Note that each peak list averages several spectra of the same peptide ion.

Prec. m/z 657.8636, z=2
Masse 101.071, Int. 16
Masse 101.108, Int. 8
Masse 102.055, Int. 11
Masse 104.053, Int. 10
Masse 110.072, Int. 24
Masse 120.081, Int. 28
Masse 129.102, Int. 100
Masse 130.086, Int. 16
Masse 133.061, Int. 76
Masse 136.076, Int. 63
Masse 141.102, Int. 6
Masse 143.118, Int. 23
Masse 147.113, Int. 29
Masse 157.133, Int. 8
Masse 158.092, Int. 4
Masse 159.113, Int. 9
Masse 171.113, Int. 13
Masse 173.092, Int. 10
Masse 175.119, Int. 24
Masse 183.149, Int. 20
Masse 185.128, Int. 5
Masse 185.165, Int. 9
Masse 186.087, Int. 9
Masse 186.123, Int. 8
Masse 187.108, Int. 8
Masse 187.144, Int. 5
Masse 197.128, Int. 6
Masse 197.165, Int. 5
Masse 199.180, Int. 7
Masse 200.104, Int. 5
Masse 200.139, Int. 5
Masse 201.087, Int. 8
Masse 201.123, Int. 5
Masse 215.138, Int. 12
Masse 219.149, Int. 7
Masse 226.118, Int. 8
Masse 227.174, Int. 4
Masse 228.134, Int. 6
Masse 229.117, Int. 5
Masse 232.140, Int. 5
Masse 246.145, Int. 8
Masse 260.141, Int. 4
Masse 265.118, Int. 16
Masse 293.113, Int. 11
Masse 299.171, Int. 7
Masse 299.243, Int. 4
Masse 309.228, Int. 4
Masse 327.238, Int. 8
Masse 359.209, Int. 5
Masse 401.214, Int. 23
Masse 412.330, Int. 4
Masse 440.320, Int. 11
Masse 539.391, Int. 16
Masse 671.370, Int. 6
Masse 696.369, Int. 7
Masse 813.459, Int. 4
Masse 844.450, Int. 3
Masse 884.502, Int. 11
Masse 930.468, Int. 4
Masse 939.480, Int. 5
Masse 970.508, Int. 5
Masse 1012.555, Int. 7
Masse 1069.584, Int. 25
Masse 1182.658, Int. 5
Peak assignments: y1 +N at 133.061 | y2 +L at 246.145 | b3 +KVV at 327.238 | b4 +I at 440.320 | b5 +V at 539.391 | b8 +GC(cam)G at 813.459 | b9 +A at 884.502 | b10 +Q at 1012.555 | b11 +G at 1069.584 | b12 +L at 1182.658 | y2-H2O at 228.134 | y2-NH3 at 229.117 | b3-H2O at 309.228 | a1 at 101.108 | a3 at 299.243 | a4 at 412.330 | int(QGL) at 299.171 | Q immonium at 101.071
Match: KVVIVGC(cam)GAQGLN, 0.99
Mods: carbamidomethylation on C7
Source protein: Ketol-acid reductoisomerase (NADP(+)) (ilvC, P05793)
Organism: Escherichia coli
Stretches of unproven order: K1-V3, G6-G8

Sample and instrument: Sample from Escherichia coli. Fragmentation mode: HCD.